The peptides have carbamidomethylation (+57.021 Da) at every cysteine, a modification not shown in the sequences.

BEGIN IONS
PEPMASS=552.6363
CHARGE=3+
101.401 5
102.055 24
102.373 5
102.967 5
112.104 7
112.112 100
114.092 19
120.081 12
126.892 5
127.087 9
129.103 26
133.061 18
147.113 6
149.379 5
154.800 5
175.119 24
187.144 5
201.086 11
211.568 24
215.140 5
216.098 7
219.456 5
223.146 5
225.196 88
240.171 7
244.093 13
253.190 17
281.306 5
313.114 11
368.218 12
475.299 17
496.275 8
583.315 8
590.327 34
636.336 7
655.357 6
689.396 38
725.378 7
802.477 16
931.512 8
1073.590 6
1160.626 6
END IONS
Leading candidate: [Delta:H(2)C(2)]-LIDQSAAEIVDTAKR - probable
Mods: an acetaldehyde adduct on the N-terminus
Theoretical neutral mass: 1654.8890 Da
Cleavages seen: 10 of 14
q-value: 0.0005
Species: Cupriavidus necator
Neutral mass: 1654.887 Da
Stretches of unproven order: L1-I2, T12-K14
Fragment matches: 102.055 is immonium E, 112.112 is a1, 175.119 is y1, 201.086 is AE internal, 216.098 is QS internal, 225.196 is a2, 244.093 is DQ internal, 253.190 is b2, 368.218 is b3, 475.299 is y4, 496.275 is b4, 583.315 is b5, 590.327 is y5, 636.336 is b6-H2O, 689.396 is y6, 725.378 is b7, 802.477 is y7, 931.512 is y8, 1073.590 is y10, 1160.626 is y11

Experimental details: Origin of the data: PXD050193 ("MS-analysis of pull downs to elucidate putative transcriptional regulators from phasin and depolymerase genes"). Sample: Cupriavidus necator H16. Recorded for this sample: strain: Re2058/pCB113 (derived from H16); material: promoter pull-down eluate from crude protein extract; medium: mineral salts medium with canola oil and urea; treatment: promoter DNA pull-down. The digesting enzyme was trypsin. Spectra were acquired on Q Exactive HF. Fragment peaks have been charge-reduced to 1+ wherever their charge could be determined.